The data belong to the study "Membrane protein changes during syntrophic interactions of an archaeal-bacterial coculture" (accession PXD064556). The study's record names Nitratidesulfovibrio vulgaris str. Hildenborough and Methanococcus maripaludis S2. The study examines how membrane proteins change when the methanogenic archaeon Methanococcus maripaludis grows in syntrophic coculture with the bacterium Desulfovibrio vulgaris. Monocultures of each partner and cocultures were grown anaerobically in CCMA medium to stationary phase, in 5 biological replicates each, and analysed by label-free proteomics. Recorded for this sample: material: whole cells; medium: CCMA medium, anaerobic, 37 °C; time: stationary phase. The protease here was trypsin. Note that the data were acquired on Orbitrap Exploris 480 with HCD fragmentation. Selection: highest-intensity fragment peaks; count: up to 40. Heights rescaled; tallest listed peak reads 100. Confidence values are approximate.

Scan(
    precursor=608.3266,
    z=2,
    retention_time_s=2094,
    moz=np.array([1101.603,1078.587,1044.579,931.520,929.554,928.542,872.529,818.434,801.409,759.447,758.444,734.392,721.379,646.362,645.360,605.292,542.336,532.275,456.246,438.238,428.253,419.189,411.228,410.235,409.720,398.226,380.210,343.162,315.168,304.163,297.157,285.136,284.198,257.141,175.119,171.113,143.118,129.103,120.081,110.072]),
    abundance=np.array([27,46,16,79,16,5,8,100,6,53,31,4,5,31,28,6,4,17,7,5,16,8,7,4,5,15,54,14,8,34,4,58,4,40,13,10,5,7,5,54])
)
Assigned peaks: immonium H 110.072, immonium F 120.081, y1 175.119, a2 257.141, b2 285.136, b3-H2O 380.210, y6++ 409.720, y5 721.379, y6-NH3 801.409, y6 818.434, y7 931.520, y8 1078.587
ID: HFLPWNVFR
Chance of being right: 0.99
Molecular formula: C61H82N16O11
Calculated monoisotopic mass: 1214.6349 Da
Precursor error: +3.1 ppm
Intensity explained: 54%
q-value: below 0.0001
Source protein: Conserved domain protein (DVU_0907, Q72DM2)
Species: Nitratidesulfovibrio vulgaris
Neutral mass: 1214.639 Da
Likely interfering peptide: LGDGLLILDER (2+), giving b2 171.113, y2 304.163, b4 343.162, y3 419.189, b5 456.246, y4 532.275, y5 645.360, y6 758.444